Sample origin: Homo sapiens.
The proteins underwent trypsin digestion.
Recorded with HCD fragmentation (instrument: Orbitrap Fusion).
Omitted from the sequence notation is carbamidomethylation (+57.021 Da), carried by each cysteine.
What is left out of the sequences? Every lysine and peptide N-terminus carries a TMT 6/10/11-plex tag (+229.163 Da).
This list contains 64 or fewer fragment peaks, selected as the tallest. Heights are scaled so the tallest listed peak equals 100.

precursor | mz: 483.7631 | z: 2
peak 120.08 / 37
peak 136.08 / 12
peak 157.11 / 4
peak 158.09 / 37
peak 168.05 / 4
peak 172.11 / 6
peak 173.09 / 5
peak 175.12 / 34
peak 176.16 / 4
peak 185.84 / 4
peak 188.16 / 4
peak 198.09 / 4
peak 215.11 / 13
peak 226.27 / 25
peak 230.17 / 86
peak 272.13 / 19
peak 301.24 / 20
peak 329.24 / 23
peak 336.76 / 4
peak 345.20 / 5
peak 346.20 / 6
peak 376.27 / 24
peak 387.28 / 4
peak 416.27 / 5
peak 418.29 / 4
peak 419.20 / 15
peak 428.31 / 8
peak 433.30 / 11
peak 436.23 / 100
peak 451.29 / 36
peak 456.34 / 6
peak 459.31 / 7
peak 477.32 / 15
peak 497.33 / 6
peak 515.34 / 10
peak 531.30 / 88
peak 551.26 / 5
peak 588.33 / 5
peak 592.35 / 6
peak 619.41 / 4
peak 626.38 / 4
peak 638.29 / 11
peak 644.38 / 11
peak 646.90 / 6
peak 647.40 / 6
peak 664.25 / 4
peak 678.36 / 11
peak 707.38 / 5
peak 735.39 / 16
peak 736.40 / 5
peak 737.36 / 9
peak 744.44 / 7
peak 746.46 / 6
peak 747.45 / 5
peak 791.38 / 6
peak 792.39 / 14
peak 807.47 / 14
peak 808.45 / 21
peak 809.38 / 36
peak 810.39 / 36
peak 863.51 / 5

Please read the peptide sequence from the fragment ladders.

Precursor: m/z 483.7631; charge: 2+; neutral mass: 965.512 Da.

y series from the C-terminal end, starting value H2O + H+ (19.018):
y1 175.12: +156.10 = R
y? 436.23: +261.11 = a gap (could be F + N, in either order)
y? 551.26: +115.03 = D
y? 638.29: +87.03 = S
Remaining mass between the last y ion and MH+: 328.23 = V with the terminal +229.16

With a proton (1.007) as the starting point, the b ladder from the N-terminus reads:
b1 329.24: +328.23 = V with the terminal +229.16
b2 416.27: +87.03 = S
b3 531.30: +115.03 = D
b4 678.36: +147.06 = F
b5 735.39: +57.03 = G
Subtracting water and the last b ion from MH+: 213.12 = a gap (could be G + R, or N + V, in either order)

The complement of y 175.12 lies 57.02 from b 735.39: G

The peptide assignment is VSDFGGR, for which the calculated mass is 965.513 Da.

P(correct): 99%
Peak assignments:
imm F: 120.08
y1-H2O+: 157.11
y1-NH3+: 158.09
y1+: 175.12
y2-NH3+: 215.11
cleaved tag: 230.17
y3-NH3+: 272.13
a1+: 301.24
b1+: 329.24
b2+: 416.27
y4-NH3+: 419.20
y4+: 436.23
b3+: 531.30
y5+: 551.26
y6+: 638.29
b4+: 678.36
b5+: 735.39